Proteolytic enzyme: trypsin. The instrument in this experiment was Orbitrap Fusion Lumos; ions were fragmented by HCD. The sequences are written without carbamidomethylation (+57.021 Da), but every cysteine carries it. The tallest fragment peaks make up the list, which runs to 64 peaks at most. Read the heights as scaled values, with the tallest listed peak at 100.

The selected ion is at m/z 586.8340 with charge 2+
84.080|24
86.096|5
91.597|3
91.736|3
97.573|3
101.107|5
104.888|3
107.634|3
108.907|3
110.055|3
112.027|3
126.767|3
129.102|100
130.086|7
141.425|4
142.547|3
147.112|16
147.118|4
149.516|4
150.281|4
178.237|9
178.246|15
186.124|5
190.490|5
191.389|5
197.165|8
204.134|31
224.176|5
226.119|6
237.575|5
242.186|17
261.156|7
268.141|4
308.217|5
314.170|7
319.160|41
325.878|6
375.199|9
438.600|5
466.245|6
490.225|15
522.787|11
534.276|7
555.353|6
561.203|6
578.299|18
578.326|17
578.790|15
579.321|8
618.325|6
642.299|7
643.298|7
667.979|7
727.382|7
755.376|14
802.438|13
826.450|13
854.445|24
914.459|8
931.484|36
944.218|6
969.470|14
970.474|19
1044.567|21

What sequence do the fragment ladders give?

From precursor m/z 586.8340 and charge 2+, the neutral mass comes to 1171.653 Da.

y series, C-terminal residue first, counted from water plus a proton (19.018):
y1 147.112: +128.094 = K
y2 261.156: +114.044 = N
y3 375.199: +114.043 = N
y4 490.225: +115.026 = D
y5 618.325: +128.100 = K
y7 802.438: +184.113 = a gap that could be A + L/I
y8 931.484: +129.046 = E
y9 1044.567: +113.083 = L/I
From the final y ion to the whole peptide (MH+): 128.09 = K

With a proton (1.007) as the starting point, the b ladder from the N-terminus reads:
b2 242.186: +241.179 = a gap that could be K + L/I
b ion 555.353: +313.167 = a gap that this step does not resolve

Result: KLE{184.113}KDNNK, incomplete where a mass is shown. L = Leu or Ile.

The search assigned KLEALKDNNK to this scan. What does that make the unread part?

- AL: calculated 184.121, observed 184.113
Whole peptide: calculated 1171.656 Da, measured 1171.653.

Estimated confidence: 99%
Peaks accounted for: imm K-NH3 (84.080) | imm L/I (86.096) | a1+ (101.107) | y1-H2O+ (129.102) | y1-NH3+ (130.086) | y1+ (147.112) | b2-H2O+ (224.176) | b2+ (242.186) | y2+ (261.156) | int. LEA (314.170) | y3+ (375.199) | y8++ (466.245) | y4+ (490.225) | y9++ (522.787) | b5+ (555.353) | parent-NH3++ (578.326) | y5+ (618.325) | y7+ (802.438) | y8-NH3+ (914.459) | y8+ (931.484) | y9+ (1044.567)